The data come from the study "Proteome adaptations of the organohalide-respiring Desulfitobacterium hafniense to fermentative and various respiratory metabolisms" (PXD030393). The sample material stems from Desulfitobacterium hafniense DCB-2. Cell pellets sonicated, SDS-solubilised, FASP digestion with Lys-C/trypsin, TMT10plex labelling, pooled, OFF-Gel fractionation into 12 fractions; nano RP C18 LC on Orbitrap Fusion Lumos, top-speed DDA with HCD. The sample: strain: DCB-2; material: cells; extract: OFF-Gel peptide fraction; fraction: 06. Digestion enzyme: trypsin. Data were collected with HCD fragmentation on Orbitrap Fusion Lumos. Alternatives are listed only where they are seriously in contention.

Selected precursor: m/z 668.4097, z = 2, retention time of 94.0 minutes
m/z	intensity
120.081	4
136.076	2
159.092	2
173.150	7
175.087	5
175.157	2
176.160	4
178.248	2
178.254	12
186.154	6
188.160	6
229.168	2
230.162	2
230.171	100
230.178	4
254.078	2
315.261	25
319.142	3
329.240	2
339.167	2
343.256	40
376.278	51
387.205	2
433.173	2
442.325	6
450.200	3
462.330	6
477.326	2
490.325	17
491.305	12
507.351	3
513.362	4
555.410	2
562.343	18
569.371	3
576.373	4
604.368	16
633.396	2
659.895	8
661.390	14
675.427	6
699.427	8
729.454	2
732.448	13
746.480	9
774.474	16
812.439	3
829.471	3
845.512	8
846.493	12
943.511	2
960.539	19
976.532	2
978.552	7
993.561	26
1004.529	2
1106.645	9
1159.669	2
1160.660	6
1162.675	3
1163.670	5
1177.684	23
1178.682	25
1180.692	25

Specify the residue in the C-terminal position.
K, lysine.

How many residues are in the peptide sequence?
8 residues.

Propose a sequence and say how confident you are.
  [TMT6plex]-LFNGLADK[TMT6plex] - 0.99

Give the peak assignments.
120.081	imm F
230.171	whole tag
315.261	a1
319.142	internal-FNG
343.256	b1
376.278	y1
462.330	a2
490.325	b2
491.305	y2
562.343	y3
576.373	a3
604.368	b3
633.396	a4
659.895	prec-NH3^2
661.390	b4
675.427	y4
732.448	y5
746.480	a5
774.474	b5
829.471	y6-NH3
845.512	b6
846.493	y6
943.511	b7-NH3
960.539	b7
976.532	y7-NH3
993.561	y7

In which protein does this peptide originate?
DUF2798 domain-containing protein (Dhaf_1839, B8FQJ1), residues 74 to 81.

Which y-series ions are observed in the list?
y1, y2, y3, y4, y5, y6 and y7.

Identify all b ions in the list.
b1, b2, b3, b4, b5, b6 and b7.